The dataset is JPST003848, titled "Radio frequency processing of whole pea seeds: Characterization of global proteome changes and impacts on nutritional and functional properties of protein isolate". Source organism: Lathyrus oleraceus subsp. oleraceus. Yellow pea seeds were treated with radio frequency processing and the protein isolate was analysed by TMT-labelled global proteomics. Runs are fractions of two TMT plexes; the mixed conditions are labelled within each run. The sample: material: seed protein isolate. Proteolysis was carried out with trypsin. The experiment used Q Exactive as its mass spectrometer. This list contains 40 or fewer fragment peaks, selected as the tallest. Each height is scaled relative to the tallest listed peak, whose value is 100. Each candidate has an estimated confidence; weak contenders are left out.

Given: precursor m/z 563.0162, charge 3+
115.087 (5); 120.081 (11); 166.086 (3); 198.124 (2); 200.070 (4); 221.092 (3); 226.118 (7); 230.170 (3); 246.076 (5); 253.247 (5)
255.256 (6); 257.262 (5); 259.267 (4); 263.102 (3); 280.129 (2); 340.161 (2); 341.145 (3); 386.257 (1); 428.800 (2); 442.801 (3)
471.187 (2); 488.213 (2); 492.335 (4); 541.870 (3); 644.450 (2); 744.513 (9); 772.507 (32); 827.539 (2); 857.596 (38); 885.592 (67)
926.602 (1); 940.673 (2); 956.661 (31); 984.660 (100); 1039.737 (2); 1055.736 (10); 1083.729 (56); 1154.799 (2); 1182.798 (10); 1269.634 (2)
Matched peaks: 984.660 [b5], 885.592 [b4], 1083.729 [b6], 857.596 [a4], 772.507 [b3], 956.661 [a5], 120.081 [Imm-F], 1182.798 [b7], 1055.736 [a6], 744.513 [a3], 226.118 [internal PQ], 166.086 [y1], 263.102 [y2-NH3], 230.170 [whole tag], 644.450 [b2], 198.124 [internal PQ-CO], 340.161 [internal PQN], 488.213 [y4-NH3], 1154.799 [a7], 280.129 [y2]
Possible identities: {"(tmt)-K(tmt)GQLVVVPQNF": "99%"}
Chemical formula: C73[13C]8H133N17[15N]2O19; Precursor mass error: +2.0 ppm; Matched intensity: 86%; Cleavages seen: 8 of 10; Neutral mass: 1686.027 Da; Peptide ends: one end was not made by the enzyme; Order not fixed by the main ion series: K1-G2, P8-Q9